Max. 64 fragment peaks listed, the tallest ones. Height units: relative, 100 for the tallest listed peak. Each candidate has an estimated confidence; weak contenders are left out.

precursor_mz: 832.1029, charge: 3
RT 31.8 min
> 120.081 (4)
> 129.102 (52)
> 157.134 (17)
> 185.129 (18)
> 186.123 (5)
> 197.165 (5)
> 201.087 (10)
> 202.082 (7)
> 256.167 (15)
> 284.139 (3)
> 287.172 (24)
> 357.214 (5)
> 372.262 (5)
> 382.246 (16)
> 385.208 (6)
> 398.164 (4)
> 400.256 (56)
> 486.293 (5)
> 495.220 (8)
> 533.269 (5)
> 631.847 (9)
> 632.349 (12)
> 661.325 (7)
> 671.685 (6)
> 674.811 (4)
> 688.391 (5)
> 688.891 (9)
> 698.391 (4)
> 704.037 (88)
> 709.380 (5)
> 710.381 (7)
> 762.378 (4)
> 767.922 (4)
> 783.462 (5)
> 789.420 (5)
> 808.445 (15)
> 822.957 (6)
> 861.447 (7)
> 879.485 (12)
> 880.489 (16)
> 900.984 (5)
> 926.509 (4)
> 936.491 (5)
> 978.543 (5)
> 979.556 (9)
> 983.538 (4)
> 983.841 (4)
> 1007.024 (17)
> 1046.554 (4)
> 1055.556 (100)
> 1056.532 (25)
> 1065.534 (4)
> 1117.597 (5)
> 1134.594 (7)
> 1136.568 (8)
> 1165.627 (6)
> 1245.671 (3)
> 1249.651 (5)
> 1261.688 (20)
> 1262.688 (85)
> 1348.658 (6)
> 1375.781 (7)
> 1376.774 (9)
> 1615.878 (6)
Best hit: AIAEPPDGQPVAVIAEFKQSSPSR
Chance of being right: 99%
Also possible: none close
Modifications: none; Chemical formula: C110H176N30O36; Precursor mass error: +0.2 ppm; Explained intensity: 32%; Backbone bonds with an ion: 14 of 23; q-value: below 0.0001; Taxon: Akkermansia muciniphila
Fragment annotation:
533.269	y5
661.325	y6 +Q
789.420	y7 +K
936.491	y8 +F
1065.534	y9 +E
1136.568	y10 +A
1249.651	y11 +I
710.381	y13 2+ +AV
1615.878	y15 +PV
808.445	y15 2+
900.984	y17 2+ +GQ
1007.024	y19 2+ +PD
1055.556	y20 2+ +P
185.129	b2 +AI
256.167	b3 +A
385.208	b4 +E
1046.554	y20-H2O 2+
157.134	a2
357.214	a4
398.164	int PDGQ
495.220	int PPDGQ
120.081	Imm-F
Likely also present: TGKLPWVGIGWYRK (2+, m/z 830.97): b3 287.172, b4 400.256, y5 709.380, y7 879.485, y10 1261.688

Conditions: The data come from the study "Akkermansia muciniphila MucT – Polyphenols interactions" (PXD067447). Sampled organism(s): Akkermansia muciniphila ATCC BAA-835. Experimental condition: strain: MucT (ATCC BAA-835); material: cells; medium: basal medium; treatment: vehicle control; time: 21 h. Digestion was done with trypsin. Note that the data were acquired on Orbitrap Exploris 480 with HCD fragmentation.